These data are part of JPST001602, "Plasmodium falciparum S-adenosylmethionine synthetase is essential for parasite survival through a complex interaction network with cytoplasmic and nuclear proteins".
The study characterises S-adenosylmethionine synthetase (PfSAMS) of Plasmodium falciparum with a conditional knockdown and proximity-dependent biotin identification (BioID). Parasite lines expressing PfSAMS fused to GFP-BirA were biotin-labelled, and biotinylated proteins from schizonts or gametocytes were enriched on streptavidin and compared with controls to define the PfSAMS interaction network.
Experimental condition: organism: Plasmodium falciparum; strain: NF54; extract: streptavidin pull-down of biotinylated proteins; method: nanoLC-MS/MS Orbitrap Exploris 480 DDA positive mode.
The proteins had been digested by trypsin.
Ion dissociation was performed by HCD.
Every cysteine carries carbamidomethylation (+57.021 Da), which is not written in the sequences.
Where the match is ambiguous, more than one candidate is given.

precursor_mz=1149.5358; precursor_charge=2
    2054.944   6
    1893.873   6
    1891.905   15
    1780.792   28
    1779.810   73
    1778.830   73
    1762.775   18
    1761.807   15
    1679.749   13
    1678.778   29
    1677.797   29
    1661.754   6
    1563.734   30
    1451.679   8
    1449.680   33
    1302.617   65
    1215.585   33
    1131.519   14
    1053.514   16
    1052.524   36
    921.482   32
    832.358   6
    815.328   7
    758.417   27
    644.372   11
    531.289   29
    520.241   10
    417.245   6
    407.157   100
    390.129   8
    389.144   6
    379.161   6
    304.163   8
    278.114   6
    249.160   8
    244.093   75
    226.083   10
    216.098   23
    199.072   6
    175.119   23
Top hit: NEYITNNFSYMYNINLER
How sure: 0.99
Molecular formula: C102H148N26O33S; Monoisotopic mass: 2297.0423 Da; Bonds covered: 15 of 17; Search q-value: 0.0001
Peak assignments: y1+ = 175.119 | a2+ = 216.098 | b2-H2O+ = 226.083 | b2+ = 244.093 | int YN = 278.114 | y2+ = 304.163 | a3+ = 379.161 | b3-H2O+ = 389.144 | b3-NH3+ = 390.129 | b3+ = 407.157 | y3+ = 417.245 | b4+ = 520.241 | y4+ = 531.289 | y5+ = 644.372 | y6+ = 758.417 | b7-NH3+ = 832.358 | y7+ = 921.482 | y8+ = 1052.524 | y9+ = 1215.585 | y10+ = 1302.617 | y11+ = 1449.680 | y12+ = 1563.734 | y14-NH3+ = 1761.807 | y14+ = 1778.830 | y15+ = 1891.905